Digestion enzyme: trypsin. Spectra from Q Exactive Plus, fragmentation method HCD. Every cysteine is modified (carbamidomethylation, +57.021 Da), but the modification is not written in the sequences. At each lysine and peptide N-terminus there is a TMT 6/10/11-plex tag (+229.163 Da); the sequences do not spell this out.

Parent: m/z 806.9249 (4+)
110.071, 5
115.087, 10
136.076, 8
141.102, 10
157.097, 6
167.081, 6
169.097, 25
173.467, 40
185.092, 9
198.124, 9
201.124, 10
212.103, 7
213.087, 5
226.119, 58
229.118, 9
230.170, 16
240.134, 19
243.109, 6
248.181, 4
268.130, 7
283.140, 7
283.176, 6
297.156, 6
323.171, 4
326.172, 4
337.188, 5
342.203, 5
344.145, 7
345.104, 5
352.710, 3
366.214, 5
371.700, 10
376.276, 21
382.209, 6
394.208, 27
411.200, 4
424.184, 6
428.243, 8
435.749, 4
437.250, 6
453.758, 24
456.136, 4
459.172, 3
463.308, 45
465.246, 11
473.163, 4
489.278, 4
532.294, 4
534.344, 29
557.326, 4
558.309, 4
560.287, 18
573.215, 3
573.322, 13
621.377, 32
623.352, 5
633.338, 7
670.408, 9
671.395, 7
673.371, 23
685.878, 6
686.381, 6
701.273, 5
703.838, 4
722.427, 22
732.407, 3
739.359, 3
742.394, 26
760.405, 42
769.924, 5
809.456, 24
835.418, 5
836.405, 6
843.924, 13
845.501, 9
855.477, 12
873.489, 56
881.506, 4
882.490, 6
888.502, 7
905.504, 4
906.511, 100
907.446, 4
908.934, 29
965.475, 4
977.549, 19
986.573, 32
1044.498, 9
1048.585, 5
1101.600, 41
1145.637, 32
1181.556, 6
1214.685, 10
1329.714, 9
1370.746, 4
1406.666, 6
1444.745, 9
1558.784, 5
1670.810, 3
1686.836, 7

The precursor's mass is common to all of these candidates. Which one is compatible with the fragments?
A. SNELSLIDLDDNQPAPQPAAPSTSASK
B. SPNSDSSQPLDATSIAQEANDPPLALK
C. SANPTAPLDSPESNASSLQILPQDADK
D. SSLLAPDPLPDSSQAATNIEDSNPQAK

A, namely SNELSLIDLDDNQPAPQPAAPSTSASK. Ion types: b and y; matched: 27 for A, 2 for B, 1 for C and 3 for D.

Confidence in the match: firm, 99%
Matched peaks:
141.102	internal PA-CO
157.097	internal PS-CO
167.081	internal PS-H2O
169.097	internal PA
185.092	internal PS
198.124	internal QP-CO
201.124	internal LS
226.119	internal QP
229.118	internal ID
230.170	tag ion
240.134	internal PAA
243.109	internal NQ
297.156	internal QPA
323.171	internal PQP
337.188	internal PAAP
342.203	internal LID
344.145	internal DLD
345.104	internal DDN
352.710	y(5)-H2O^2+
376.276	y(1)
394.208	internal QPAP
411.200	internal NQPA
453.758	y(7)^2+
459.172	internal DLDD
463.308	y(2)
465.246	internal PQPAA
473.163	internal DDNQ
489.278	y(8)^2+
532.294	a(3)
534.344	y(3)
560.287	b(3)
573.322	y(10)^2+
621.377	y(4)
673.371	b(4)
685.878	y(12)^2+
686.381	y(12)^2+ 13C
722.427	y(5)
732.407	a(5)
742.394	b(5)-H2O
760.405	b(5)
769.924	y(14)^2+
809.456	y(6)
855.477	b(6)-H2O
873.489	b(6)
888.502	y(7)-H2O
906.511	y(7)
977.549	y(8)
986.573	b(7)
1048.585	y(9)
1101.600	b(8)
1145.637	y(10)
1214.685	b(9)
1329.714	b(10)
1370.746	y(12)
1444.745	b(11)
1558.784	b(12)
1686.836	b(13)